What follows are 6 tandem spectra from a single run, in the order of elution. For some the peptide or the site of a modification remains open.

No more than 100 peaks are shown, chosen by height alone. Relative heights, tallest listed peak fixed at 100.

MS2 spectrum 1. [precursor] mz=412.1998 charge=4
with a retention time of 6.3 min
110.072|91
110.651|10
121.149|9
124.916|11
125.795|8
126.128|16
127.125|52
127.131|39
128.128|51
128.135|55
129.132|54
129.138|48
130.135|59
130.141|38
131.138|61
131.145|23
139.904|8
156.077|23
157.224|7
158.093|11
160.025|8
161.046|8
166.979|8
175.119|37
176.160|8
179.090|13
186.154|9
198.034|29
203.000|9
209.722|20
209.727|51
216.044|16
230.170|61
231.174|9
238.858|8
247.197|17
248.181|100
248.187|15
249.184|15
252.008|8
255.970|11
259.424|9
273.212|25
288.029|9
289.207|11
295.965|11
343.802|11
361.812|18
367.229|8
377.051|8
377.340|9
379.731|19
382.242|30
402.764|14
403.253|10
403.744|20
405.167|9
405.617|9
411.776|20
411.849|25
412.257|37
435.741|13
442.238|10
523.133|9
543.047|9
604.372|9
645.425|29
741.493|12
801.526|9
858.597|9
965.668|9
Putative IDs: no reliable match
Precursor neutral mass: 1644.770 Da

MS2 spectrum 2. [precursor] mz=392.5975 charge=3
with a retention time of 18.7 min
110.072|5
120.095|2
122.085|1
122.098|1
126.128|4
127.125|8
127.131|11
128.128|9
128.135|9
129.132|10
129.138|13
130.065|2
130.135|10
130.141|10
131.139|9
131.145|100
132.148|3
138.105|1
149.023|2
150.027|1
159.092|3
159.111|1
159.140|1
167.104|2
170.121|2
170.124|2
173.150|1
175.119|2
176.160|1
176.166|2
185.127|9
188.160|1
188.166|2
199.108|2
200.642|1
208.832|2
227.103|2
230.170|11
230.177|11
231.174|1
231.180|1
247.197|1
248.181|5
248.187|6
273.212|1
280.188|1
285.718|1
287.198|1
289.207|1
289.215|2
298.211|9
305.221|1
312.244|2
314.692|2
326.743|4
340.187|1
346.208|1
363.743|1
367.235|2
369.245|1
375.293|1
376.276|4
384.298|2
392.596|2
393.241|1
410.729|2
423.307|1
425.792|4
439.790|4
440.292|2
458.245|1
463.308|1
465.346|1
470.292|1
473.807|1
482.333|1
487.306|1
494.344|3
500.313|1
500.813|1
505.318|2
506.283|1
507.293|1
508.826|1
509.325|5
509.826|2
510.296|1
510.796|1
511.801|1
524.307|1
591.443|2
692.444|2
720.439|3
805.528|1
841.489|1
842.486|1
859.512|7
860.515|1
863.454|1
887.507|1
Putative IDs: unassigned
Precursor neutral mass: 1174.771 Da

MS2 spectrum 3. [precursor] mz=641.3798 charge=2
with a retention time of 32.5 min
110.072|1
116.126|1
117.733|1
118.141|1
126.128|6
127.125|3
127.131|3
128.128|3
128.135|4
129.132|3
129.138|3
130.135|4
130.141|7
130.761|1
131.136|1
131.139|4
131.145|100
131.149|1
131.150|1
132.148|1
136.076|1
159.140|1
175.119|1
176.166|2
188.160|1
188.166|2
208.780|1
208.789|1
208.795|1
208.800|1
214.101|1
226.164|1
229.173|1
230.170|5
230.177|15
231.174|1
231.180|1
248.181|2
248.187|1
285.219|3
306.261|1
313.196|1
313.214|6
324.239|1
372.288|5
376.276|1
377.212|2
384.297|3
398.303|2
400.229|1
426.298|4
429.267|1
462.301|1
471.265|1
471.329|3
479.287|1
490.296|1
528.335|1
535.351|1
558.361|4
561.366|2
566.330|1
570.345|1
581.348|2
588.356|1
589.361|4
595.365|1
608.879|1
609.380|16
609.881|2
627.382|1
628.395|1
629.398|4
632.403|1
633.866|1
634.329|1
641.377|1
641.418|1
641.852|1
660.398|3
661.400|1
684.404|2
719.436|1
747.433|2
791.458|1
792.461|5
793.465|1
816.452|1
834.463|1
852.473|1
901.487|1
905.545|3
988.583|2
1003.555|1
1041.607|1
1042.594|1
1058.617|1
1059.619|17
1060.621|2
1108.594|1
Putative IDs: unidentified
Precursor neutral mass: 1280.745 Da

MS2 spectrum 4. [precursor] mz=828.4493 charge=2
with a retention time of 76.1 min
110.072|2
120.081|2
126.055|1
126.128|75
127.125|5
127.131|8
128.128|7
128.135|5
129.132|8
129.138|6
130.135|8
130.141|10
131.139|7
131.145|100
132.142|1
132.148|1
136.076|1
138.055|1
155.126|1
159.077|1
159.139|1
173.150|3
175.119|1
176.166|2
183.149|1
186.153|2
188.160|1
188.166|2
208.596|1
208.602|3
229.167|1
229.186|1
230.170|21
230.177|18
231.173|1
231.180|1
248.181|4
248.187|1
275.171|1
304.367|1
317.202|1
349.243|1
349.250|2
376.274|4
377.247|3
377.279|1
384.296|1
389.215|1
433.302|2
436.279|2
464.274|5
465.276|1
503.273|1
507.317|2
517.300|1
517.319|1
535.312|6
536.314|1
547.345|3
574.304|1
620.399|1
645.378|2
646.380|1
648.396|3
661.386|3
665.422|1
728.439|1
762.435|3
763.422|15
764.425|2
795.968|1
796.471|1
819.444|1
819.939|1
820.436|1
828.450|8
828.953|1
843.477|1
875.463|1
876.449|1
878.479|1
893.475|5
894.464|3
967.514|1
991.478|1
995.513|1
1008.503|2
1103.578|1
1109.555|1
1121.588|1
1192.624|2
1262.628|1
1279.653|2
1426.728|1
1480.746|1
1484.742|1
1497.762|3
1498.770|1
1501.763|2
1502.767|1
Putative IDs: no confident match
Precursor neutral mass: 1654.884 Da

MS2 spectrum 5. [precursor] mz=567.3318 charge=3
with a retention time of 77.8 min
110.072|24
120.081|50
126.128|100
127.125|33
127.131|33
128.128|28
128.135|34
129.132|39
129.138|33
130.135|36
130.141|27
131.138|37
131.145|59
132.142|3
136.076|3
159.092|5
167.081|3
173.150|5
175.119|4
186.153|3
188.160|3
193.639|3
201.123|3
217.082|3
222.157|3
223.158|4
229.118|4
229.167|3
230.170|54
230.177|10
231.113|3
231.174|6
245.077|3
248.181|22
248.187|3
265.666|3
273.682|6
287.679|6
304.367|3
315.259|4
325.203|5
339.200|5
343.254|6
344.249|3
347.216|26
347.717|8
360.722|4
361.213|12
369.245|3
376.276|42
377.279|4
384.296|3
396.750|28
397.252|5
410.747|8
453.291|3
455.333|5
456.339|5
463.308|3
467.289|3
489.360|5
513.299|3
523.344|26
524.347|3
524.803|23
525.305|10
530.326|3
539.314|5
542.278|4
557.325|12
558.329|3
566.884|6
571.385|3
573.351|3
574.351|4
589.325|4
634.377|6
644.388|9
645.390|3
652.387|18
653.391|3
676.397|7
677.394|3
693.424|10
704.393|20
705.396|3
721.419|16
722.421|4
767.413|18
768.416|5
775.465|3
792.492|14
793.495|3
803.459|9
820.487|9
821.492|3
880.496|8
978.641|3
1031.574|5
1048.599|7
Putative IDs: no peptide assigned
Precursor neutral mass: 1698.974 Da

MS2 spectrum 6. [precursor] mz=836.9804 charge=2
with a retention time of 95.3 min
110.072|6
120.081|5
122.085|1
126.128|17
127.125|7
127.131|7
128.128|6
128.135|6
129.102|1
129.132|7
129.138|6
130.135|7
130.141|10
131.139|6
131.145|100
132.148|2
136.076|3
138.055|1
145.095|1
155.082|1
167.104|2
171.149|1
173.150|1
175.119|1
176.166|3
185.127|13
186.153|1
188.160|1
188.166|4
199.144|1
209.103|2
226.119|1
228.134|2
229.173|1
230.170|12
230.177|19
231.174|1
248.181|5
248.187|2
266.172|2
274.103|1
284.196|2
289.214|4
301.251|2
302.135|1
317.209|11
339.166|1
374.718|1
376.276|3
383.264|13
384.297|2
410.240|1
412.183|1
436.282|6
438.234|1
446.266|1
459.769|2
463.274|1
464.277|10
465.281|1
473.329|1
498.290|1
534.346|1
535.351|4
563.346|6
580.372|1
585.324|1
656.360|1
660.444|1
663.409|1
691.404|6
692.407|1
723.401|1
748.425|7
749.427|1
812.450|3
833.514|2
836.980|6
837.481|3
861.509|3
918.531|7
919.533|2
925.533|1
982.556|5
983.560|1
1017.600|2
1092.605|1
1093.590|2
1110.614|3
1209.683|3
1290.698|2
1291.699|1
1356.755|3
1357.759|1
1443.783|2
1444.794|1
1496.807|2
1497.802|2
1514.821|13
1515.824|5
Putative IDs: no reliable match
Precursor neutral mass: 1671.946 Da

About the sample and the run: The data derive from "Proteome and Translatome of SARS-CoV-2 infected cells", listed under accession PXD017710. Sampled organism(s): Homo sapiens. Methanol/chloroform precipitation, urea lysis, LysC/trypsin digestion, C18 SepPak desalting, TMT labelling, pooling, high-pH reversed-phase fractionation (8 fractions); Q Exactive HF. The enzyme used for digestion was trypsin. Which instrument and fragmentation? Q Exactive HF and HCD.